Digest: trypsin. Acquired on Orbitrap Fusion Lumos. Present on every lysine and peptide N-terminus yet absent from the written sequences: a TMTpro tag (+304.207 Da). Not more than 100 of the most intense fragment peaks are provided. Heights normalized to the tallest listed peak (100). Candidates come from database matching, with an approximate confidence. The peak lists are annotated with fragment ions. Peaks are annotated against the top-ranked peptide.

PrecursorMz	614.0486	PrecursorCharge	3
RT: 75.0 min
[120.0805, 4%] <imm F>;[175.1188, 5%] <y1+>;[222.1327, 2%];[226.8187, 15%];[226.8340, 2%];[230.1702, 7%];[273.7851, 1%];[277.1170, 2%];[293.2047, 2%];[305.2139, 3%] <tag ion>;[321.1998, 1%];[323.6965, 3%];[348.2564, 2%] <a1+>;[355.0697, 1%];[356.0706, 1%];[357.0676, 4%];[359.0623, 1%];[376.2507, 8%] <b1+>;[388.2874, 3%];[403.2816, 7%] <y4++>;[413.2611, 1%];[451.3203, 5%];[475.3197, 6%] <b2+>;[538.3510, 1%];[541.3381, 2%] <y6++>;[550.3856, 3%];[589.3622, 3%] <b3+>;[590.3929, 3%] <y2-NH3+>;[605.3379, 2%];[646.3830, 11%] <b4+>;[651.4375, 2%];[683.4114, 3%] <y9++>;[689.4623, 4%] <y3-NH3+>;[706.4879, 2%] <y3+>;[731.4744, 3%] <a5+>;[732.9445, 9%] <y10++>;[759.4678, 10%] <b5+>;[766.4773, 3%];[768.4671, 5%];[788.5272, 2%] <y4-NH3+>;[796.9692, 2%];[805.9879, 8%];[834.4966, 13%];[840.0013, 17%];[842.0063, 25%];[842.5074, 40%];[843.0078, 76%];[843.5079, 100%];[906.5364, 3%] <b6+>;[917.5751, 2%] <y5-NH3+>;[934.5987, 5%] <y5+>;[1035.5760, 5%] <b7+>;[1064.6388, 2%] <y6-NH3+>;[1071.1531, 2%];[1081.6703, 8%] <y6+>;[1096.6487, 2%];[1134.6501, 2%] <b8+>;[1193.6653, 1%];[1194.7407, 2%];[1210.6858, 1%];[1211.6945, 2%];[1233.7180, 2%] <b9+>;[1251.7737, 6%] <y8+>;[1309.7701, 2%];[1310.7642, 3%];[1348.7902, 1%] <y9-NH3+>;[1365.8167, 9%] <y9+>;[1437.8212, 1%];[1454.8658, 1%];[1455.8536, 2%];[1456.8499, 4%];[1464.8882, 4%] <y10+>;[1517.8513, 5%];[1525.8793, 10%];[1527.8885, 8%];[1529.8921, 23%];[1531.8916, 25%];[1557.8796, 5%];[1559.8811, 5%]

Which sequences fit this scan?
#1 AVNGLFEVVKR, probability 99%

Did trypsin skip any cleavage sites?
1, located after K10.

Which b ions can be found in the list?
b1, b2, b3, b4, b5, b6, b7, b8 and b9.